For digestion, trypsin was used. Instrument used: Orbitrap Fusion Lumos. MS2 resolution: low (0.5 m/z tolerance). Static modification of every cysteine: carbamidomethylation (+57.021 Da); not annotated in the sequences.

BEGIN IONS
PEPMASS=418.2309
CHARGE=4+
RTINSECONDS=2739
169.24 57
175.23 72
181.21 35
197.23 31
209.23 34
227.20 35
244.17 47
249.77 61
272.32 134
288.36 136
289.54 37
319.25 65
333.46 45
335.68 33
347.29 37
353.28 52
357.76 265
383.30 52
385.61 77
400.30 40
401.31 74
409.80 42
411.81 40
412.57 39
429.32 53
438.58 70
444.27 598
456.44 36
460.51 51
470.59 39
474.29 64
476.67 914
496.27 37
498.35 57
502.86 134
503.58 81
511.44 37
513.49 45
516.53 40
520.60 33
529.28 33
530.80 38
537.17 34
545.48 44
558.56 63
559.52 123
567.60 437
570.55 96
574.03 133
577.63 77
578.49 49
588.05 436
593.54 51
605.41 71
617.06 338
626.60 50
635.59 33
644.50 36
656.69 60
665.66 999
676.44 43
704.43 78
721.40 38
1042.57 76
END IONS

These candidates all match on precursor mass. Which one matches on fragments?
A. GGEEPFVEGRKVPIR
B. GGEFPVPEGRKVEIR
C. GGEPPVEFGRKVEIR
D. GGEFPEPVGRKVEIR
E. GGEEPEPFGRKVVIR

C. How many b and y ions match? 12 for A, 12 for B, 21 for C, 14 for D and 8 for E.

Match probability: 99%
Assigned peaks: y11^2+ = 665.66, y12^3+ = 476.67, y11^3+ = 444.27, y9^2+ = 567.60, y10^2+ = 617.06, y2 = 288.36, y8^2+ = 502.86, y1 = 175.23, y5-18 = 626.60, b3 = 244.17, y4 = 516.53, y5 = 644.50